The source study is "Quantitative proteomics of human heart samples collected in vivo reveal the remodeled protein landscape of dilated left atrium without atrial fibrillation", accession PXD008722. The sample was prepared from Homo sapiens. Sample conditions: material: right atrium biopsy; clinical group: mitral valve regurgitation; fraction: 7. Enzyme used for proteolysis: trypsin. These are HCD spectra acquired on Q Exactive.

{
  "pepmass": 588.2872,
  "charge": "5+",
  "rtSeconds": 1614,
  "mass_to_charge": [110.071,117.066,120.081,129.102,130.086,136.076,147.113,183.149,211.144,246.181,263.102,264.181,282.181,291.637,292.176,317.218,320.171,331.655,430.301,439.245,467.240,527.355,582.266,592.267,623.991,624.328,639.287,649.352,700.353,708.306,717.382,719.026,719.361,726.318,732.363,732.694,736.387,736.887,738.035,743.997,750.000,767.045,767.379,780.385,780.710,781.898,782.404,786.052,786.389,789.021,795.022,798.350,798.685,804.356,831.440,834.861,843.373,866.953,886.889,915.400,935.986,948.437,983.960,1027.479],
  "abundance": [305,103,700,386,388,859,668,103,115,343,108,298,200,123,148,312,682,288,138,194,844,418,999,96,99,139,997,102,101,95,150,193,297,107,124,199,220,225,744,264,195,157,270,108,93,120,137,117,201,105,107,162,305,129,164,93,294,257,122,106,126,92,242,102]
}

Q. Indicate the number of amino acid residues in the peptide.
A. 26 residues in total.

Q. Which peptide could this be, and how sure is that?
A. RYFDGSGGNNHAVEHYRETGYPLAVK (confidence 0.99)

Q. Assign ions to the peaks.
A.
| m/z | ion |
|---|---|
| 110.071 | Imm-H |
| 120.081 | Imm-F |
| 129.102 | y1-H2O |
| 130.086 | y1-NH3 |
| 136.076 | Imm-Y |
| 147.113 | y1 |
| 183.149 | PL-CO internal |
| 211.144 | PL internal |
| 246.181 | y2 |
| 263.102 | FD internal |
| 264.181 | y5++ |
| 282.181 | PLA internal |
| 291.637 | b4++ |
| 292.176 | a2 |
| 317.218 | y3 |
| 320.171 | b2 |
| 430.301 | y4 |
| 439.245 | a3 |
| 467.240 | b3 |
| 527.355 | y5 |
| 582.266 | b4 |
| 623.991 | y16+++ |
| 624.328 | y16+++ M+1 |
| 639.287 | b5 |
| 708.306 | b6-H2O |
| 717.382 | y12++ |
| 719.026 | y19+++ |
| 719.361 | y19+++ M+1 |
| 726.318 | b6 |
| 738.035 | y20+++ |
| 750.000 | b20+++ |
| 767.045 | y21+++ |
| 767.379 | y21+++ M+1 |
| 781.898 | y13++ |
| 782.404 | y13++ M+1 |
| 786.052 | y22+++ |
| 786.389 | y22+++ M+1 |
| 804.356 | b21+++ |
| 831.440 | y14++ |
| 866.953 | y15++ |

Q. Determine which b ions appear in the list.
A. b2, b3, b4, b5, b6, b20 and b21.

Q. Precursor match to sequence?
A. Calculated m/z: 588.2864; error: +1.4 ppm.